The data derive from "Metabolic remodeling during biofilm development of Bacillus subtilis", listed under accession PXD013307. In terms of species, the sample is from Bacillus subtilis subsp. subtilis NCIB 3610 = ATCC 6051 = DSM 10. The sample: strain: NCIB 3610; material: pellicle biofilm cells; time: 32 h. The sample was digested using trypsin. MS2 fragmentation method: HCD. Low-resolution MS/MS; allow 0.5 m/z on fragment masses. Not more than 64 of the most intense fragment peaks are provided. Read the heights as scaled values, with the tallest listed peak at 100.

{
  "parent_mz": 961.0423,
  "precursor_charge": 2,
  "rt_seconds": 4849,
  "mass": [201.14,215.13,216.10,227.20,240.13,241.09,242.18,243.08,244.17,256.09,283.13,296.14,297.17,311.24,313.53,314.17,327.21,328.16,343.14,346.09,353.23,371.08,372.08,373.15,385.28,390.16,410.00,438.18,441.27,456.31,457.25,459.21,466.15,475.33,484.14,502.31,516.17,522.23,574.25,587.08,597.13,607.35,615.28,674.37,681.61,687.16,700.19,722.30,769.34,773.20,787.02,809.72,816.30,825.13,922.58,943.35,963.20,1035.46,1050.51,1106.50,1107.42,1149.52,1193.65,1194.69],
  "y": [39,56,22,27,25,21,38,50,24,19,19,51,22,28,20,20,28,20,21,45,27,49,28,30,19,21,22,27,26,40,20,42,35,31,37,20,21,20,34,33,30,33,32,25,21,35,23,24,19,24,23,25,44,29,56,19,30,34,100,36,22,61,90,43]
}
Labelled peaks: 607.35 (y5) | 722.30 (y6 +D) | 922.58 (y8 +IS) | 1035.46 (y9 +I) | 1106.50 (y10 +A) | 1193.65 (y11 +S) | 243.08 (b2 +EI) | 314.17 (b3 +A) | 371.08 (b4 +G) | 484.14 (b5 +L) | 615.28 (b6 +M) | 390.16 (y3-NH3) | 502.31 (y4-H2O) | 296.14 (b3-H2O) | 353.23 (b4-H2O) | 466.15 (b5-H2O) | 215.13 (a2) | 343.14 (a4) | 597.13 (b6-H2O or y11(2+)) | 1107.42 (y10 isotope) | 1194.69 (y11 isotope)
Likeliest peptide: EIAGLMLSAIISDSLLFK - 0.99
Modified residues: none; Monoisotopic mass: 1920.0642 Da; Precursor mass error: +3.0 ppm; Explained intensity: 38%; Backbone bonds with an ion: 11 of 17; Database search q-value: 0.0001; Measured neutral mass: 1920.070 Da; Order not fixed by the main ion series: E1-I2, I11-S12, S14-K18